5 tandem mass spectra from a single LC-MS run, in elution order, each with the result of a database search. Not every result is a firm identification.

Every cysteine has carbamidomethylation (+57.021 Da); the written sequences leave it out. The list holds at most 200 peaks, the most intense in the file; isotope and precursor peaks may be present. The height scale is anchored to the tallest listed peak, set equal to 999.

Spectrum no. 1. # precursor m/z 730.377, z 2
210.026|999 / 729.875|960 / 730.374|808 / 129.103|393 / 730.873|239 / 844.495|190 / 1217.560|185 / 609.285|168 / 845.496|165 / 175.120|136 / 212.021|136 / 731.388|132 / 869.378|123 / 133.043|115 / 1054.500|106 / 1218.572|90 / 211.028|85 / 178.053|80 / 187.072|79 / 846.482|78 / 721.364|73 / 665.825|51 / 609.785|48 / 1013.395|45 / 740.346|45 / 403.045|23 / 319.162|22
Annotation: y(1) (175.120), y(6) (740.346), y(7) (869.378), y(9) (1054.500), y(10) (1217.560), y(10)++ (609.285), y(11)++ (665.825), prec-NH3++ (721.364), prec++ (729.875), y(10)++ isotope (609.785), prec++ isotope (730.374), prec++ 2nd isotope (730.873), y(10) isotope (1218.572)
Proposed peptide: KLYGKEYMGVDR picked at isotope +1 (confidence 0.99)

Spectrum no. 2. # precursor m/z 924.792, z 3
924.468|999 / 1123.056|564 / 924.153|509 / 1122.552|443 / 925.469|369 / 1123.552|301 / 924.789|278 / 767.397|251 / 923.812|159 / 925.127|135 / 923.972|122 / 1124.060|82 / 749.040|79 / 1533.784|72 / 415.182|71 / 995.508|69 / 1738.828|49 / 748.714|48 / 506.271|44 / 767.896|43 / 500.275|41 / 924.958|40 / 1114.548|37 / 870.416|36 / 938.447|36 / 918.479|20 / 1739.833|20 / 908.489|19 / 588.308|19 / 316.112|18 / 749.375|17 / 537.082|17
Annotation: y(5) (588.308), y(9) (995.508), y(15) (1738.828), y(16)++ (938.447), y(20)++ (1122.552), b(4) (415.182), int GEE (316.112), int PGTLH (506.271), y(20)++ isotope (1123.056), y(20)++ 2nd isotope (1123.552), y(20)++ 3rd isotope (1124.060), y(15) isotope (1739.833)
Proposed peptide: VGEELPGTLHPCELMIGNHVGIENR picked at isotope +1 (confidence 0.85)

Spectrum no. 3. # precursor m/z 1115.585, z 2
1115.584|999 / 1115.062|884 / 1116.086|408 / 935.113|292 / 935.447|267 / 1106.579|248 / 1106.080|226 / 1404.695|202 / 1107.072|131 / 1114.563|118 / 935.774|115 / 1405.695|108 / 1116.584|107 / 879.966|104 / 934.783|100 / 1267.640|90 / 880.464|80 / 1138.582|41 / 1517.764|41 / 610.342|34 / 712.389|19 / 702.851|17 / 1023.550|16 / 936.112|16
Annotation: y(6) (610.342), y(11) (1138.582), y(12) (1267.640), y(13) (1404.695), y(13)++ (702.851), y(14) (1517.764), y(17)++ (879.966), b(7) (712.389), prec-H2O++ (1106.080), y(17)++ isotope (880.464), prec-H2O++ isotope (1106.579), prec-H2O++ 2nd isotope (1107.072), y(13) isotope (1405.695)
Proposed peptide: ELLDAGLLHEDVNTVAGHGLR picked at isotope +1 (confidence 0.90)

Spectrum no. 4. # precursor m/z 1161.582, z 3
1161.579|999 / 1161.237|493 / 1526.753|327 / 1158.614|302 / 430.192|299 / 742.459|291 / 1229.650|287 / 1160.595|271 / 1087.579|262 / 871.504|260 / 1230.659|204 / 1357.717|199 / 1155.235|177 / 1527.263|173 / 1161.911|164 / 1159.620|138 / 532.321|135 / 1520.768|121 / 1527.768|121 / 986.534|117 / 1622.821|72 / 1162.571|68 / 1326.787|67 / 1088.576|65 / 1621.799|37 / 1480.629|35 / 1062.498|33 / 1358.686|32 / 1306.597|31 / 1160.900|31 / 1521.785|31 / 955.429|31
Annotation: y(4) (532.321), y(6) (742.459), y(7) (871.504), y(8) (986.534), y(9) (1087.579), y(10) (1158.614), y(11) (1229.650), y(12) (1357.717), y(13) (1520.768), y(14) (1621.799), b(4) (430.192), b(9) (955.429), b(14) (1526.753), b(19)++ (1062.498), prec-NH3+++ (1155.235), prec+++ (1160.900), y(9) isotope (1088.576), y(10) isotope (1159.620), prec+++ isotope (1161.237), prec+++ 2nd isotope (1161.579), prec+++ 3rd isotope (1161.911), y(11) isotope (1230.659), b(14) isotope (1527.768)
Proposed peptide: ADKDPEDALQSLKDFSVTYQAATDEPLPLFR picked at isotope +2 (confidence 0.85)

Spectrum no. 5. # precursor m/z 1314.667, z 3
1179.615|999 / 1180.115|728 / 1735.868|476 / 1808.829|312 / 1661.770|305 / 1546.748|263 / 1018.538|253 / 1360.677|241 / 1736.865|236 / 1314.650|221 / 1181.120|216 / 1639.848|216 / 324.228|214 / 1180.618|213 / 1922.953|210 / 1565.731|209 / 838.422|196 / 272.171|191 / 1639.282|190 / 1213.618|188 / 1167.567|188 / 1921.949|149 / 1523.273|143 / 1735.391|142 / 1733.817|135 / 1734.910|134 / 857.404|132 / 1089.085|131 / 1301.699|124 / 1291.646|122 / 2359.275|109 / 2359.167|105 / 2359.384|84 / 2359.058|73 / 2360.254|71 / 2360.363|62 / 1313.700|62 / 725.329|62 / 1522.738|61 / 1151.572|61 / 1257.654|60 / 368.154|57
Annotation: y(9) (1213.618), y(10) (1360.677), y(11) (1546.748), y(12) (1661.770), y(13) (1808.829), y(14) (1921.949), y(18)++ (1179.615), y(20)++ (1257.654), y(25)++ (1522.738), b(3)-NH3 (368.154), b(15)-H2O (1565.731), int PLL (324.228), y(18)++ isotope (1180.115), y(18)++ 2nd isotope (1180.618), y(18)++ 3rd isotope (1181.120), y(14) isotope (1922.953)
Proposed peptide: QQQSPSQLADAWSGVPLLLLFDWFCDWTHLILR picked at isotope +1 (confidence 0.75); or QQQSPSQ(deam)LADAWSGVPLLLLFDWFCDWTHLILR (confidence 0.15)

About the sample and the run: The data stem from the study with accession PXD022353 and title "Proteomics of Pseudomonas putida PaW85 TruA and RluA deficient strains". This one is from Pseudomonas putida KT2440. The sample: strain: PaW85 (KT2440 isogenic); material: whole cells; genotype: truA deletion; medium: M9 glucose + casamino acids; time: mid-log phase. Proteolysis was carried out with trypsin. Spectrometer: LTQ Orbitrap XL.